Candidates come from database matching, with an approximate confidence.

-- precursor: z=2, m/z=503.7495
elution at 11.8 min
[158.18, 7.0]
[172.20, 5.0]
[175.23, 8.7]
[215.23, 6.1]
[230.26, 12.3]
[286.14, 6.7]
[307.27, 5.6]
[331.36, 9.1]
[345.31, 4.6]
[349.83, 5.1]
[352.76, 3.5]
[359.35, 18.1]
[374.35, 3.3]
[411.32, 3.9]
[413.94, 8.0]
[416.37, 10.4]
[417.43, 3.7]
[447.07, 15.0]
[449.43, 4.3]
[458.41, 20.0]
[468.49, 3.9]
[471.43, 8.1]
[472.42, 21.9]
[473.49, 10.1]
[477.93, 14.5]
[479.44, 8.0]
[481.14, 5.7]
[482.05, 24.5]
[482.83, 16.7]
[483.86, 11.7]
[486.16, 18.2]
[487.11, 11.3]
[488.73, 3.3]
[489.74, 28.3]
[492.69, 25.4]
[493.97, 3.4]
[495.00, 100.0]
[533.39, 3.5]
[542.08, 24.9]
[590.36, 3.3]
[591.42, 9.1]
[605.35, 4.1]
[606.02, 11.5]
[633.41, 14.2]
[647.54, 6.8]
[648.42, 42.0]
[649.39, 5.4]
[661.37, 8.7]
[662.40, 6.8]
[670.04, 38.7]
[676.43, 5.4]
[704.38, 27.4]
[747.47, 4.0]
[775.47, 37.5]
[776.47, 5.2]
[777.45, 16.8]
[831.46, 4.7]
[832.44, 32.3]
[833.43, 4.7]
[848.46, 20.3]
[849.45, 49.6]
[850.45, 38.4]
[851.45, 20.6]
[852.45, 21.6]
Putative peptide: (tmt)-EGGC(cam)AAGR
Est. probability: 0.99
Theoretical neutral mass: 1005.4865 Da
Mass error: -2.0 ppm
Share of listed intensity explained: 38%
Bonds covered: 6 of 7
Precursor neutral mass: 1005.484 Da
Residues whose order the peaks leave open: G3-C4
What each peak is: 175.23 (y1); 374.35 (y4); 591.42 (y6); 648.42 (y7); 359.35 (b1); 416.37 (b2); 633.41 (b4); 704.38 (b5); 775.47 (b6); 832.44 (b7); 158.18 (y1-NH3); 215.23 (y2-NH3); 331.36 (a1); 605.35 (a4); 676.43 (a5); 747.47 (a6); 495.00 (parent-H2O^2); 417.43 (b2+i); 649.39 (y7+i); 776.47 (b6+i); 833.43 (b7+i)

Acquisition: The sample was sourced from Homo sapiens. The digestion used trypsin. Spectra were acquired by CID fragmentation; the instrument was Orbitrap Fusion Lumos. Fragment tolerance: 0.5 m/z.